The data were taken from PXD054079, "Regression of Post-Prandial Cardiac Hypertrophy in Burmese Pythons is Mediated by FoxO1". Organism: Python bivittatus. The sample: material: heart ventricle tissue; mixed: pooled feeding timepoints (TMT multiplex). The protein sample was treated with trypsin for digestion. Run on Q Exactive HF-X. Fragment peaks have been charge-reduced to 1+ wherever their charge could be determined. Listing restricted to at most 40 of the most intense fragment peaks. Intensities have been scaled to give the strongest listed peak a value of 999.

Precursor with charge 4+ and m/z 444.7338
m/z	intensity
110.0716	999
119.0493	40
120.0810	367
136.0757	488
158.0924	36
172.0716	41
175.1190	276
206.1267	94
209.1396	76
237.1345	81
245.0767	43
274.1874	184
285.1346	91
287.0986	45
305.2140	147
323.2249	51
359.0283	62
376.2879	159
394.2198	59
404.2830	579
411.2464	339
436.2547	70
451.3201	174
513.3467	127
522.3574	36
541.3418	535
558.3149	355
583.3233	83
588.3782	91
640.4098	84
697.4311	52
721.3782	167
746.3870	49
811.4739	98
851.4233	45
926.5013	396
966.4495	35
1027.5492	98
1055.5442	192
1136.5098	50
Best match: (+304.21)-VHVGNDEYFHVR - near certain
Modifications: a TMTpro tag on the N-terminus; Theoretical neutral mass: 1774.9076 Da; Mass error: -0.8 ppm; Bonds covered: 11 of 11; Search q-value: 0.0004; Protein match: Cystatin-B-like (LOC103061292, A0A9F2WHA7); Protein positions: 118-129
Peak labels: 175.1190 y1, 274.1874 y2, 411.2464 y3, 206.1267 y3²⁺, 558.3149 y4, 721.3782 y5, 1136.5098 y9, 404.2830 b1, 541.3418 b2, 640.4098 b3, 697.4311 b4, 811.4739 b5, 926.5013 b6, 1055.5442 b7, 158.0924 y1-NH3, 394.2198 y3-NH3, 376.2879 a1, 513.3467 a2, 1027.5492 a7, 172.0716 internal GN, 209.1396 internal HV-CO, 237.1345 internal HV, 245.0767 internal DE, 285.1346 internal FH, 287.0986 internal GND, 110.0716 immonium H, 120.0810 immonium F, 136.0757 immonium Y, 305.2140 cleaved tag